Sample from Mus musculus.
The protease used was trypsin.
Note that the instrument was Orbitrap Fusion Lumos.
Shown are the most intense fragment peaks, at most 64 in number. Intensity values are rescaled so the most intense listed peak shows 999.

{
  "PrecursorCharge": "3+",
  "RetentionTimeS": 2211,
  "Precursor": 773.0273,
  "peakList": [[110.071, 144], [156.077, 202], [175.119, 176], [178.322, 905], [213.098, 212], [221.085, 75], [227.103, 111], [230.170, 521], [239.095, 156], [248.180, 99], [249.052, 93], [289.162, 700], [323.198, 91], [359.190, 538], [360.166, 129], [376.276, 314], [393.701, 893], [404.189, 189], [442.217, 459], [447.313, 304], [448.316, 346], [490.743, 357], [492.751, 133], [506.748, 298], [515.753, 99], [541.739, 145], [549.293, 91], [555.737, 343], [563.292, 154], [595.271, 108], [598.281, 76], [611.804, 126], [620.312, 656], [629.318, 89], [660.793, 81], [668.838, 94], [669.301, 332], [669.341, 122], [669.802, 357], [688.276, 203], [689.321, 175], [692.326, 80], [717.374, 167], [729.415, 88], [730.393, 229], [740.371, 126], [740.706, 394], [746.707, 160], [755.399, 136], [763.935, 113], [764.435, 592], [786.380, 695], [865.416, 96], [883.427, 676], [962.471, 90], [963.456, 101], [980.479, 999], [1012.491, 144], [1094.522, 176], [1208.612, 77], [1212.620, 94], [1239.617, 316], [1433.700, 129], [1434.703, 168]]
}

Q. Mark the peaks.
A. 175.119: y1, 227.103: int. PE, 230.170: whole tag, 289.162: y2, 359.190: b4 2+, 393.701: b5-H3PO4 2+, 404.189: y3, 442.217: y8 2+, 490.743: y9 2+, 506.748: b7-H3PO4 2+, 555.737: b7 2+, 563.292: b8-H3PO4 2+, 595.271: int. PPGIDD, 620.312: b9-H3PO4 2+, 660.793: b9-NH3 2+, 669.301: b9 2+, 669.802: b9 2+ 13C, 689.321: y6, 717.374: b4, 740.371: precursor-H3PO4 3+, 786.380: y7, 865.416: y8-H2O, 883.427: y8, 962.471: y9-H2O, 963.456: y9-NH3, 980.479: y9, 1012.491: b7-H3PO4, 1094.522: y10, 1239.617: b9-H3PO4, 1433.700: y13, 1434.703: y13 13C

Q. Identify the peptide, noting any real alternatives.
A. [TMT6plex]-SREDS[Phospho]PELNPPPGIDDNR
Chance of being right: 99%

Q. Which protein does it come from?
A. Histone-lysine N-methyltransferase 2A (Kmt2a, P55200), residues 1856 to 1873.

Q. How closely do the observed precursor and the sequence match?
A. Since the calculated m/z is 773.0268, the error works out to +0.6 ppm.

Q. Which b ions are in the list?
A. b4, b7 and b9.